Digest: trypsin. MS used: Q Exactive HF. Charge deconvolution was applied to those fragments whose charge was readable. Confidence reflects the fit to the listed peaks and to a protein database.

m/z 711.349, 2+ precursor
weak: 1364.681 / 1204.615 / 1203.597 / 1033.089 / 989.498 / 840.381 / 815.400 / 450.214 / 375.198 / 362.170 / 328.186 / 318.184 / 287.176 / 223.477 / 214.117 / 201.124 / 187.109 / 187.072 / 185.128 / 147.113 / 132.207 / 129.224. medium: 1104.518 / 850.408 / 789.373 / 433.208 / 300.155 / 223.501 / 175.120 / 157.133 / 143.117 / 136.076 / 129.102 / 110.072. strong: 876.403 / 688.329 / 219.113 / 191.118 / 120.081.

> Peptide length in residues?
Residue count: 13.

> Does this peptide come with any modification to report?
None to report.

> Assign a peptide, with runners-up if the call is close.
AFVDLSTPSEAER
Confidence in the match: confident
Other candidates: none in contention

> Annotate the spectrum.
| m/z | ion |
|---|---|
| 120.081 | imm F |
| 175.120 | y(1)+ |
| 191.118 | a(2)+ |
| 201.124 | int. LS |
| 219.113 | b(2)+ |
| 318.184 | b(3)+ |
| 328.186 | int. VDL |
| 362.170 | int. FVD |
| 375.198 | y(3)+ |
| 433.208 | b(4)+ |
| 688.329 | y(6)+ |
| 789.373 | y(7)+ |
| 876.403 | y(8)+ |
| 989.498 | y(9)+ |
| 1104.518 | y(10)+ |
| 1203.597 | y(11)+ |

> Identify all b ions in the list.
b2, b3 and b4.

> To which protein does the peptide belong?
RRM domain-containing protein (SMACR_04785, A0A8S9A4D6), residues 97 to 109.

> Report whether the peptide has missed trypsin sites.
None.